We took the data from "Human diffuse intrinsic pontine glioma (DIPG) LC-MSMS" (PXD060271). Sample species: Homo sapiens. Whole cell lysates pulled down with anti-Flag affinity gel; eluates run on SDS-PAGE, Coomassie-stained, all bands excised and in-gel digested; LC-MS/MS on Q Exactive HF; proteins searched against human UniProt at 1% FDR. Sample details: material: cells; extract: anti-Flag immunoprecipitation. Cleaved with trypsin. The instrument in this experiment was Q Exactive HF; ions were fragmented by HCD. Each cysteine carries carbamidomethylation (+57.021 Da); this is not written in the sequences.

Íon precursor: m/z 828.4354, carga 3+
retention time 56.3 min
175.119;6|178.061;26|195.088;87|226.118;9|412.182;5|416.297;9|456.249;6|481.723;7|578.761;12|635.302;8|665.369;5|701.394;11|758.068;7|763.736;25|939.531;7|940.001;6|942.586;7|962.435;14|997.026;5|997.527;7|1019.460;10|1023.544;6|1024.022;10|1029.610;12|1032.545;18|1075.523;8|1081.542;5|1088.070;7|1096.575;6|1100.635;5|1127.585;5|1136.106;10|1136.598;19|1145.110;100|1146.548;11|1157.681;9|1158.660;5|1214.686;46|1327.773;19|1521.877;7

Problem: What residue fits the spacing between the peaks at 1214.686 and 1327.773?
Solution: The spacing comes out at 113.087. That corresponds to leucine or isoleucine (L/I), residue mass 113.084.

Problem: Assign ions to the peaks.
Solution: 942.586: y9; 1029.610: y10; 1100.635: y11; 1157.681: y12; 1214.686: y13; 1327.773: y14; 1521.877: y16; 939.531: y19^2+; 997.026: y20^2+; 1032.545: y21^2+; 1096.575: y22^2+; 1145.110: y23^2+; 763.736: y23^3+; 195.088: b2; 962.435: b9; 481.723: b9^2+; 1019.460: b10; 578.761: b11^2+; 635.302: b12^2+; 1023.544: y21-H2O^2+; 1024.022: y21-NH3^2+; 1088.070: y22-NH3^2+; 1136.106: y23-H2O^2+; 1136.598: y23-NH3^2+; 226.118: int. PQ; 412.182: int. PQAD; 997.527: y20^2+ M+1

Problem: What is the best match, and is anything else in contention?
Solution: GHPQADENLGHLGGASGTGTLLRPK
Est. probability: 0.99
Close rivals: none close